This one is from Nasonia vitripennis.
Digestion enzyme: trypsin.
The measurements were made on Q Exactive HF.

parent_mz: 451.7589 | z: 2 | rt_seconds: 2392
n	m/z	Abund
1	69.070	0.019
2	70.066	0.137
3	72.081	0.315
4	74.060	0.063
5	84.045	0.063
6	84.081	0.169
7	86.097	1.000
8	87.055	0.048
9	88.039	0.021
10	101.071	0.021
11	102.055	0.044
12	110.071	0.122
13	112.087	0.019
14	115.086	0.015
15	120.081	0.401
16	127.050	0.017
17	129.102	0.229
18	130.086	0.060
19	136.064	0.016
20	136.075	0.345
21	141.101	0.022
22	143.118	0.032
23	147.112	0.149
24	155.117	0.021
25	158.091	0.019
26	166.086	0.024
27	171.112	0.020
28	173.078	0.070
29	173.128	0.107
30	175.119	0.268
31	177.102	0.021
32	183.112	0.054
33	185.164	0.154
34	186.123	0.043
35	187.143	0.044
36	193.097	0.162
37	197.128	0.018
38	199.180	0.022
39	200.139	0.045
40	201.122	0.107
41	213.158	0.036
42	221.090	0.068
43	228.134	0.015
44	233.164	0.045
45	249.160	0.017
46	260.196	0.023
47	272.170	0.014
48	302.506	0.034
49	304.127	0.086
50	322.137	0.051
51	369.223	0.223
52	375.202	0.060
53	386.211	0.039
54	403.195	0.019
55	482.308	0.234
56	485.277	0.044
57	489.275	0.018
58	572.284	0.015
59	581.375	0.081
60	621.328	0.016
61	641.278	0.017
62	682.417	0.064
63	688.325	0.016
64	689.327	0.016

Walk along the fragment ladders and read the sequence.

The neutral mass is 901.503 Da for the 2+ precursor at m/z 451.7589.

From a start of water plus a proton (19.018), the y ions read from the C-terminal end:
y1 175.119: +156.101 = R
y2 272.170: +97.051 = P
y3 369.223: +97.053 = P
y4 482.308: +113.085 = L/I
y5 581.375: +99.067 = V
y6 682.417: +101.042 = T
Final y -> MH+: 220.09 = maybe G + Y; order not shown

With a proton (1.007) as the starting point, the b ladder from the N-terminus reads:
b2 221.090: +220.083 = maybe G + Y; order not shown
b3 322.137: +101.047 = T

What the steps support is [220.083]TVLPPR; they leave the rest open. I and L are not distinguished.

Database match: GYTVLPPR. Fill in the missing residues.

220.083: GY, 220.085 by calculation
The peptide's calculated mass is 901.502 Da.

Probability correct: 0.99
Fragment assignments: {"immonium P": 70.066, "immonium V": 72.081, "immonium T": 74.060, "immonium L/I": 86.097, "immonium R-NH3": 112.087, "immonium Y": 136.075, "y1-NH3": 158.091, "internal TV-CO": 173.128, "y1": 175.119, "internal TV-H2O": 183.112, "internal VL-CO": 185.164, "a2": 193.097, "internal TV": 201.122, "internal VL": 213.158, "b2": 221.090, "y2": 272.170, "b3-H2O": 304.127, "b3": 322.137, "y3": 369.223, "b4-H2O": 403.195, "y4": 482.308, "y5": 581.375, "y6": 682.417}